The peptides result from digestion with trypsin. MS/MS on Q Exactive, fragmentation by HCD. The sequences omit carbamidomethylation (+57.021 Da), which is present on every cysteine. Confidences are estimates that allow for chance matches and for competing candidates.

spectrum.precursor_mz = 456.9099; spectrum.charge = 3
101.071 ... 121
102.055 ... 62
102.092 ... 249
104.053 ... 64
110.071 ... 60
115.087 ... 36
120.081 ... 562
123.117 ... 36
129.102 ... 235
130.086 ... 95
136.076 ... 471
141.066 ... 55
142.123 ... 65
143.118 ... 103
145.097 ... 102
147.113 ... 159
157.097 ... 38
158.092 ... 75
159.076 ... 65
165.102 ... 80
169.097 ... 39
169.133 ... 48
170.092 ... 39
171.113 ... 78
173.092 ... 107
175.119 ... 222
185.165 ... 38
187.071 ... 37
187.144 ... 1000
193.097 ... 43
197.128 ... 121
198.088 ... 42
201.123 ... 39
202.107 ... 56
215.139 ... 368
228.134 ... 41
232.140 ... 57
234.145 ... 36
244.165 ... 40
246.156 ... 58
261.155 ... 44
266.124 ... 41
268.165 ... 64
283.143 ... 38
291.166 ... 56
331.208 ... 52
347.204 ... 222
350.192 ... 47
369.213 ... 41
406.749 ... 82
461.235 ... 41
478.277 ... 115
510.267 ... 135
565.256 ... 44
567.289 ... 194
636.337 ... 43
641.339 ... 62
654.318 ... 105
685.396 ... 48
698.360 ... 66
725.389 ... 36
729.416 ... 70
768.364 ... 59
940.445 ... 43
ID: TIITATNSGYTAR (confidence 99%)
Chemical formula: C58H97N17O21 | Theoretical neutral mass: 1367.7045 Da | Precursor mass error: +2.5 ppm | Order taken from the database: T1-I2, I3-T4, A5-T6
Peak labels: y1 at 175.119 | y2 at 246.156 | y3 at 347.204 | y4 at 510.267 | y5 at 567.289 | y6 at 654.318 | y7 at 768.364 | y9 at 940.445 | b2 at 215.139 | y1-NH3 at 158.092 | y3-H2O^2 at 165.102 | b2-H2O at 197.128 | a2 at 187.144 | internal TA-CO at 145.097 | internal TA at 173.092 | imm Y at 136.076